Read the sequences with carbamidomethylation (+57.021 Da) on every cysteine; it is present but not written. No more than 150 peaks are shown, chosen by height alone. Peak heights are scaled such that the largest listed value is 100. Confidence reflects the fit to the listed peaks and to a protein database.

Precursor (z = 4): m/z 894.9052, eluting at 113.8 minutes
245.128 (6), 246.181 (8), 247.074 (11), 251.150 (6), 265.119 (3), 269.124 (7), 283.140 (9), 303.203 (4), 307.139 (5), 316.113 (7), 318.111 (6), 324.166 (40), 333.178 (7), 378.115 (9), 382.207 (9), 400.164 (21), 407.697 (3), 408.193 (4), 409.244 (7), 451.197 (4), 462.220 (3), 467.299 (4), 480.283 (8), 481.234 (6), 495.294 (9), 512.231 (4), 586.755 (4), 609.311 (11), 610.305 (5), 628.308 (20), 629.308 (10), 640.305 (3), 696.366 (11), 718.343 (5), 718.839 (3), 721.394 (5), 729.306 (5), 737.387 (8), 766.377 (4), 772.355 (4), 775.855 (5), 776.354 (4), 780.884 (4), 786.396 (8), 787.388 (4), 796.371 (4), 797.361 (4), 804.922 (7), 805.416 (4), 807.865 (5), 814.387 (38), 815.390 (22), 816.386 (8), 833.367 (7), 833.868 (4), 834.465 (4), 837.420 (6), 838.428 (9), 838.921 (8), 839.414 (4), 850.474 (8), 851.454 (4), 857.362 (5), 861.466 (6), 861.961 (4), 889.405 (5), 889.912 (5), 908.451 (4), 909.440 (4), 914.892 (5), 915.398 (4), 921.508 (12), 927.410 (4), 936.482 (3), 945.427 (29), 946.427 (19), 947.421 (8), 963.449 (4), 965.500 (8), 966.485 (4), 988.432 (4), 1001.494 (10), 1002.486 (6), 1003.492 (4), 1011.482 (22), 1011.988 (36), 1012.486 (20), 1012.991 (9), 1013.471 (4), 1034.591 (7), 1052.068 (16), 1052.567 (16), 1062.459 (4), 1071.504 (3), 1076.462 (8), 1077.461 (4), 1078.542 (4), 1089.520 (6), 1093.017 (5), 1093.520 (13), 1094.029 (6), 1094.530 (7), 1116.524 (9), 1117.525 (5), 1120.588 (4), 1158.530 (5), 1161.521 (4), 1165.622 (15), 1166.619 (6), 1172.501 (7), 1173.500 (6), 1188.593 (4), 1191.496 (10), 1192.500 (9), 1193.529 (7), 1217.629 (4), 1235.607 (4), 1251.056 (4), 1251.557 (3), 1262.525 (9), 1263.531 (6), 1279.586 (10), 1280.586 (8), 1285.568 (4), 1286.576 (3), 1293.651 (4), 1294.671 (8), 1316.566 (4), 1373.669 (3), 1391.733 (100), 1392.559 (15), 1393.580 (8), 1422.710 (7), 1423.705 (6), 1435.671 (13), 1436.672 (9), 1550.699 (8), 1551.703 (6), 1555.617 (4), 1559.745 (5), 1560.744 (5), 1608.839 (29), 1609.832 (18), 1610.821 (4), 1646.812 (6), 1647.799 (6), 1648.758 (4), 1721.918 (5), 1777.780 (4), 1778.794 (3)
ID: HLTEFWMMDAEYPFMSHEQSLDLQEAYVK isolated at M+1
ID confidence: low, 50%
Neutral mass: 3575.592 Da (M+1 peak)
Matched peaks: [(246.181, "y2"), (409.244, "y3"), (480.283, "y4"), (737.387, "y6"), (850.474, "y7"), (965.500, "y8"), (1165.622, "y10"), (1293.651, "y11"), (1422.710, "y12"), (1559.745, "y13"), (1646.812, "y14"), (1011.482, "y17 2+"), (1093.017, "y18 2+"), (251.150, "b2"), (481.234, "b4"), (628.308, "b5"), (814.387, "b6"), (407.697, "b6 2+"), (945.427, "b7"), (1076.462, "b8"), (1191.496, "b9"), (1262.525, "b10"), (610.305, "b5-H2O"), (796.371, "b6-H2O"), (927.410, "b7-H2O"), (786.396, "a6"), (316.113, "internal-DAE"), (318.111, "internal-MDA"), (378.115, "internal-MMD"), (408.193, "internal-YPF"), (729.306, "internal-PFMSHE"), (629.308, "b5 iso1"), (815.390, "b6 iso1"), (816.386, "b6 iso2"), (946.427, "b7 iso1"), (1011.988, "y17 2+ iso1"), (1012.486, "y17 2+ iso2"), (1012.991, "y17 2+ iso3"), (1077.461, "b8 iso1"), (1093.520, "y18 2+ iso1"), (1094.029, "y18 2+ iso2"), (1094.530, "y18 2+ iso3"), (1166.619, "y10 iso1"), (1192.500, "b9 iso1"), (1263.531, "b10 iso1"), (1423.705, "y12 iso1"), (1560.744, "y13 iso1")]

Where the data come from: Origin (species): Streptococcus mutans serotype C. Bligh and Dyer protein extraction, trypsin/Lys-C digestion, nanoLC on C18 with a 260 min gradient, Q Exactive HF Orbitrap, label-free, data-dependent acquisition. Conditions of this sample: material: cytoplasmic membrane; medium: Terleckyj defined medium; genotype: srtA deletion. The enzyme used for digestion was trypsin. The mass spectrometer used for acquisition was Q Exactive HF.